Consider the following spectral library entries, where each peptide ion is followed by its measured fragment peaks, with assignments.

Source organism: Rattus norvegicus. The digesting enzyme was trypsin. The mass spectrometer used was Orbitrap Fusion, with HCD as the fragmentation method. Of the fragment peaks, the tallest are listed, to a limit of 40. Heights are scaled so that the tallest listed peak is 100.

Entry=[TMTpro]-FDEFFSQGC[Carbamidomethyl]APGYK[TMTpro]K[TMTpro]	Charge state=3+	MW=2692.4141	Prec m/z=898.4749
(120.08,68)[immonium F]  (173.15,13)  (173.50,41)  (216.10,12)[internal-SQ]  (230.17,100)  (232.18,14)  (233.18,27)  (305.21,55)[intact tag]  (388.29,29)  (424.29,12)[a_1]
(451.32,95)[y_1]  (452.28,39)[b_1]  (567.31,83)[b_2]  (598.39,14)  (600.88,96)[y_5^2]  (636.40,20)[y_6^2]  (668.36,13)[a_3]  (696.35,74)[b_3]  (746.93,31)  (747.43,33)
(750.44,11)[internal-PGYK[TMTpro]]  (798.47,16)  (815.43,31)[a_4]  (843.42,92)[b_4]  (890.52,13)  (962.49,15)[a_5]  (990.49,57)[b_5]  (1039.62,15)  (1040.62,20)  (1043.63,24)
(1045.64,40)  (1059.51,13)[b_6-H2O]  (1077.52,20)[b_6]  (1103.71,19)[y_4]  (1200.76,61)[y_5]  (1205.58,13)[b_7]  (1262.60,13)[b_8]  (1269.15,24)  (1423.63,15)  (1494.67,11)
Posterior probability: 0.99

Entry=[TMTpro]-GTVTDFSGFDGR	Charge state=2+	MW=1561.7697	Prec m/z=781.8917
(120.08,10)[immonium F]  (158.09,7)[y_1-NH3]  (173.50,5)  (175.12,10)[y_1]  (215.11,6)[y_2-NH3]  (230.17,7)  (232.14,100)[y_2]  (232.18,3)  (233.18,4)  (305.21,4)[intact tag]
(330.14,7)[y_3-NH3]  (347.17,3)[y_3]  (362.24,6)[b_1]  (407.16,3)[internal-DFSG]  (463.28,10)[b_2]  (534.36,3)[a_3]  (551.26,6)[y_5]  (562.35,8)[b_3]  (638.29,5)[y_6]  (663.40,4)[b_4]
(767.35,3)[y_7-H2O]  (772.89,4)[p-H2O^2]  (778.43,21)[b_5]  (785.36,57)[y_7]  (900.38,4)[y_8]  (925.49,4)[b_6]  (1001.43,4)[y_9]  (1012.53,3)[b_7]  (1069.55,4)[b_8]  (1331.64,3)[b_10]
(1384.62,5)  (1385.62,5)  (1388.63,3)  (1389.64,5)  (1390.64,6)  (1401.64,9)  (1402.64,26)  (1405.65,13)  (1406.65,17)  (1407.66,23)
Posterior probability: 0.99

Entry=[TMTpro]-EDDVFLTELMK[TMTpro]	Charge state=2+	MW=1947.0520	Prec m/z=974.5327
(120.08,9)[immonium F]  (173.50,7)  (173.50,39)  (175.12,7)  (230.17,48)  (232.18,8)  (233.18,19)  (305.21,40)[intact tag]  (344.18,6)[internal-LTE]  (348.26,10)
(388.29,13)  (406.26,14)[a_1]  (418.30,7)  (434.26,24)[b_1]  (451.32,78)[y_1]  (549.28,33)[b_2]  (582.36,44)[y_2]  (664.31,100)[b_3]  (695.44,29)[y_3]  (735.38,9)[a_4]
(763.38,62)[b_4]  (824.49,20)[y_4]  (882.45,9)[a_5]  (910.45,66)[b_5]  (925.53,24)[y_5]  (1023.53,29)[b_6]  (1038.62,15)[y_6]  (1106.57,11)[b_7-H2O]  (1124.58,12)[b_7]  (1185.68,13)[y_7]
(1225.63,7)[a_8]  (1235.61,13)[b_8-H2O]  (1253.62,20)[b_8]  (1284.75,11)[y_8]  (1366.71,17)[b_9]  (1786.92,7)  (1787.92,10)  (1790.93,8)  (1792.94,7)  (1793.95,9)
Posterior probability: 0.99

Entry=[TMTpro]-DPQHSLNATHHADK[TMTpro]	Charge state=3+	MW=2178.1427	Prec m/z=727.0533
(173.50,100)  (175.12,50)  (227.04,50)  (230.17,46)  (305.21,64)[intact tag]  (348.26,21)  (358.91,42)  (376.29,24)  (404.28,42)  (420.24,81)[b_1]
(450.28,24)  (451.32,59)[y_1]  (468.28,27)  (542.30,22)[y_7^2]  (542.79,28)[y_7^2 13C]  (548.79,30)[b_7^2]  (566.35,25)[y_2]  (572.28,25)  (584.31,19)[b_8^2]  (614.31,19)
(625.34,28)  (637.38,33)[y_3]  (645.35,26)[b_3]  (679.39,24)  (679.83,28)  (701.32,59)  (718.38,22)  (753.38,19)  (774.44,34)[y_4]  (922.42,19)
(986.42,42)  (1292.55,42)  (1292.62,61)  (1293.55,51)  (1293.62,84)  (1296.63,47)  (1297.56,24)  (1298.56,35)  (1298.64,58)  (1299.64,74)
Posterior probability: 0.99

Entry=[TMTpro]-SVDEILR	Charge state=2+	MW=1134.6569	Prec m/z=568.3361
(120.08,11)  (156.11,8)  (158.09,16)[y_1-NH3]  (173.50,30)  (175.12,98)[y_1]  (199.18,7)  (230.17,21)  (233.18,9)  (271.18,25)[y_2-NH3]  (288.20,16)[y_2]
(305.21,23)[intact tag]  (323.22,16)  (392.25,41)[b_1]  (401.29,25)[y_3]  (420.24,7)  (424.22,9)  (434.26,14)  (437.34,9)  (451.32,33)  (491.31,7)[b_2]
(508.34,19)  (530.33,100)[y_4]  (533.33,7)  (548.30,16)  (550.42,66)  (606.34,39)[b_3]  (735.38,72)[b_4]  (848.47,23)[b_5]  (906.50,8)  (957.50,12)
(958.50,13)  (960.52,7)  (962.52,8)  (963.52,14)  (974.53,45)  (975.53,70)  (978.54,36)  (979.54,41)  (980.55,80)  (1004.52,7)
Posterior probability: 0.99

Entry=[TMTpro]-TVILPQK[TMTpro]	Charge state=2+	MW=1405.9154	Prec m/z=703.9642
(136.08,3)  (159.09,3)  (173.50,18)  (175.12,4)  (226.12,4)[internal-PQ]  (230.17,20)  (232.18,4)  (233.18,8)  (248.19,3)  (305.21,19)[intact tag]
(323.23,9)  (362.24,6)  (378.27,5)[a_1]  (388.25,3)  (388.29,7)  (406.26,31)[b_1]  (418.30,4)  (447.27,4)  (451.32,37)[y_1]  (477.34,8)[a_2]
(487.32,5)[b_2-H2O]  (505.33,44)[b_2]  (516.29,3)  (518.31,3)  (519.31,3)  (520.31,3)  (521.31,5)  (579.38,7)[y_2]  (590.42,9)[a_3]  (618.41,64)[b_3]
(676.43,100)[y_3]  (731.50,47)[b_4]  (789.52,19)[y_4]  (902.60,5)[y_5]  (956.61,4)[b_6]  (1001.67,3)[y_6]  (1245.79,3)  (1246.79,7)  (1249.80,7)  (1251.80,7)
Posterior probability: 0.90
Next best: [TMTpro]-TVLIPQK[TMTpro], probability 0.10